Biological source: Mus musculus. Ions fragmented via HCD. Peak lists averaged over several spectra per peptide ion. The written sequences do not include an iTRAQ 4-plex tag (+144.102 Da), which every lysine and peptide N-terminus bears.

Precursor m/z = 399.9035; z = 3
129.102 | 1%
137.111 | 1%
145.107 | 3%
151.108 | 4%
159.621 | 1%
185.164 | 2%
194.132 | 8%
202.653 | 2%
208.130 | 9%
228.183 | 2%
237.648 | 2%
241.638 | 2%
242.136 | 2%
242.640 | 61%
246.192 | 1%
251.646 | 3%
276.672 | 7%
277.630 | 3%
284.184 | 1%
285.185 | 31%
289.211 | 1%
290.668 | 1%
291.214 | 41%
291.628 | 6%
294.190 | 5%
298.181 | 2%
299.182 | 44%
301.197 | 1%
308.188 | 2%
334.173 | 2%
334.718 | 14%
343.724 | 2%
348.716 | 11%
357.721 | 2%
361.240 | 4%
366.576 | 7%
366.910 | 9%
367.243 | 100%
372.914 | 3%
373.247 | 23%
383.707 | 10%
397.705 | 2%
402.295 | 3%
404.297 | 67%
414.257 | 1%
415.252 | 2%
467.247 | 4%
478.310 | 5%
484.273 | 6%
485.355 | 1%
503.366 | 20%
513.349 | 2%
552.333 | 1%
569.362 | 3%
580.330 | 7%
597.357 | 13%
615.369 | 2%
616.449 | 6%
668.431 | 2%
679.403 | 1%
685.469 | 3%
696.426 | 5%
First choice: RNS(ph)LVLK
Conf.: 99%
Other contenders: none found
Formula: C44[13C]6H93N14[15N]2O15P | Calculated monoisotopic mass: 1196.6886 Da | Intensity explained: 68% | From protein: Myotubularin-related protein 10 (Mtmr10, Q7TPM9)
Peak labels: cleaved tag at 145.107; b1(2+) at 151.108; y2(2+) at 202.653; b2(2+) at 208.130; b3-H3PO4(2+) at 242.640; y1 at 291.214; b3(2+) at 291.628; b4-H3PO4(2+) at 299.182; b5-H3PO4(2+) at 348.716; p-H3PO4(3+) at 367.243; b5(2+) at 397.705; y2 at 404.297; b2 at 415.252; b3-H3PO4 at 484.273; y3-H2O at 485.355; y3 at 503.366; b4-H3PO4 at 597.357; y4 at 616.449; y5-H3PO4 at 685.469; b5-H3PO4 at 696.426